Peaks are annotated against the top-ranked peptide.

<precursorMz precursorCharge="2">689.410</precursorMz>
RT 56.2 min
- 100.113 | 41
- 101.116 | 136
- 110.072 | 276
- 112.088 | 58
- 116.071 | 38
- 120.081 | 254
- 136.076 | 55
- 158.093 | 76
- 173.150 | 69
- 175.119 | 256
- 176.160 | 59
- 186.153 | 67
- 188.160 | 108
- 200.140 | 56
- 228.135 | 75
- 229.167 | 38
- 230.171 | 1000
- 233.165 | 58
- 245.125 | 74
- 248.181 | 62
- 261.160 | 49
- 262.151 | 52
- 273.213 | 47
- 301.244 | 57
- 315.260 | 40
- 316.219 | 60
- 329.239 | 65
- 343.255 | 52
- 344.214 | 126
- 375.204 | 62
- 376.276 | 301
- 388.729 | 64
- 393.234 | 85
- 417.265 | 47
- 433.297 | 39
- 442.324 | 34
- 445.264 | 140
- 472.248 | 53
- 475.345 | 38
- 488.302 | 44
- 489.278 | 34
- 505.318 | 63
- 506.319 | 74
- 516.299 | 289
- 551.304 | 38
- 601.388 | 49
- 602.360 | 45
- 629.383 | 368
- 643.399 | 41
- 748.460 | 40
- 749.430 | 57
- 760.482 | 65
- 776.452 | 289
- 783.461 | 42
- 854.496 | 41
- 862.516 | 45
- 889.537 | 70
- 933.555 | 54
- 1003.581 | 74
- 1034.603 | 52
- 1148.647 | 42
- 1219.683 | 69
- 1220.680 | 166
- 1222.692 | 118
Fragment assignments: y_1 +R 175.119, y_2 +S 262.151, y_4 +NI 489.278, y_5 +I 602.360, y_6 +F 749.430, y_7 +I 862.516, y_8 +A 933.555, y_9 +T 1034.603, b_1 +(tmt)-N 344.214, b_2 +T 445.264, b_3 +A 516.299, b_4 +I 629.383, b_5 +F 776.452, b_6 +I 889.537, b_7 +N 1003.581, y_1-17 158.093, y_2-17 245.125, y_4-17 472.248, a_1 316.219, a_2 417.265, a_3 488.302, a_4 601.388, a_5 748.460, internal FIN 375.204, R-17 immonium 112.088, F immonium 120.081, cleaved tag 230.171
Assignment: (tmt)-NTAIFINISR 99%
Elemental formula: C59[13C]4H105N16[15N]O17
Monoisotopic mass: 1376.7979 Da
Bond coverage: 9 of 9
From protein: Glyoxylate reductase/hydroxypyruvate reductase (Grhpr, Q91Z53)
Taxon: Mus musculus
Precursor neutral mass: 1376.805 Da

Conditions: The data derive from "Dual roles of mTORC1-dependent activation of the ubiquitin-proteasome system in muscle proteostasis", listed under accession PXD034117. Organism: Mus musculus. Proteins were subjected to digestion with trypsin. Measured on Q Exactive HF.